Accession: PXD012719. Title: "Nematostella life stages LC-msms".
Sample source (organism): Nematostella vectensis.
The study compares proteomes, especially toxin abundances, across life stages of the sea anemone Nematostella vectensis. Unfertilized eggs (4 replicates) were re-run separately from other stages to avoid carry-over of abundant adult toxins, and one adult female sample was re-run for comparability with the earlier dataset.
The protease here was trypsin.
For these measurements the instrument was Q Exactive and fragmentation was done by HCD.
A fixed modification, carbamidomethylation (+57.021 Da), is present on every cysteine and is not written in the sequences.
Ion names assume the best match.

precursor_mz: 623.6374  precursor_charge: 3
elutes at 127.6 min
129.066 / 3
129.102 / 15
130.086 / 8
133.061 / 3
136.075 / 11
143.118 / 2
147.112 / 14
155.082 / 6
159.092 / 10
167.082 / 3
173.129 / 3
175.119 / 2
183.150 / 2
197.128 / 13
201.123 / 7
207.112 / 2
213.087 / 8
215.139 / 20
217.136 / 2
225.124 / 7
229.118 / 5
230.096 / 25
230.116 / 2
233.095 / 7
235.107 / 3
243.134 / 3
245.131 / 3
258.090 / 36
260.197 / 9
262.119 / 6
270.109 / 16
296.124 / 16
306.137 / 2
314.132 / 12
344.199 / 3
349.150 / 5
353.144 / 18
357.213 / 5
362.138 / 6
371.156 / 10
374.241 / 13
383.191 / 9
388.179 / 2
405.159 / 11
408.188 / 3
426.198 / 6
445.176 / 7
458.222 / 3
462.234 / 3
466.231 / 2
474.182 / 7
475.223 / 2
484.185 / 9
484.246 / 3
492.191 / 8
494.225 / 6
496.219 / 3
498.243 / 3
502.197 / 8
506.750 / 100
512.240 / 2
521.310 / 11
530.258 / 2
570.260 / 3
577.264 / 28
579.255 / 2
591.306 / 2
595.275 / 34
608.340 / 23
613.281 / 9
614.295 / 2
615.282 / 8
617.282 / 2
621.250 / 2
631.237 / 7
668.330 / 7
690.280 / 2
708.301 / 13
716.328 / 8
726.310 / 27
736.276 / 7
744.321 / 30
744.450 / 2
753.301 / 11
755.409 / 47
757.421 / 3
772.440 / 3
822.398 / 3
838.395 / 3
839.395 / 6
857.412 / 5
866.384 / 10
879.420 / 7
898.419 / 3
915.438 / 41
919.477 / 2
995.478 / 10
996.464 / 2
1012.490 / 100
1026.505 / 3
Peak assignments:
mz,ion
147.112,y1 +K
260.197,y2 +L
374.241,y3 +N
521.310,y4 +F
608.340,y5 +S
755.409,y6 +F
915.438,y7 +C
458.222,y7(2+)
1012.490,y8 +P
506.750,y8(2+)
243.134,b2 +EI
512.240,b5 +GPD
613.281,b6 +T
744.321,b7 +M
857.412,b8 +I
129.102,y1-H2O
130.086,y1-NH3
357.213,y3-NH3
591.306,y5-NH3
898.419,y7-NH3
995.478,y8-NH3
498.243,y8-NH3(2+)
225.124,b2-H2O
494.225,b5-H2O
595.275,b6-H2O
726.310,b7-H2O
839.395,b8-H2O
215.139,a2
716.328,a7
155.082,internal-GP
207.112,internal-FS-CO
213.087,internal-PD
217.136,internal-MI-CO
230.096,internal-PC-CO
233.095,internal-TM
235.107,internal-FS
245.131,internal-MI
258.090,internal-PC
262.119,internal-FN
270.109,internal-GPD
296.124,internal-PDT-H2O
314.132,internal-PDT
349.150,internal-SFN
371.156,internal-GPDT
383.191,internal-IGPD
405.159,internal-PCF
445.176,internal-PDTM
462.234,internal-SFNL
492.191,internal-PCFS
496.219,internal-FSFN
753.301,internal-PCFSFN
Sequences that fit:
1) EIGPDTMIPCFSFNLK | almost certain
Calculated mass: 1867.8848 Da
Mass error: +3.0 ppm
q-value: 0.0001
Residues the ladder does not order: E1-I2, G3-D5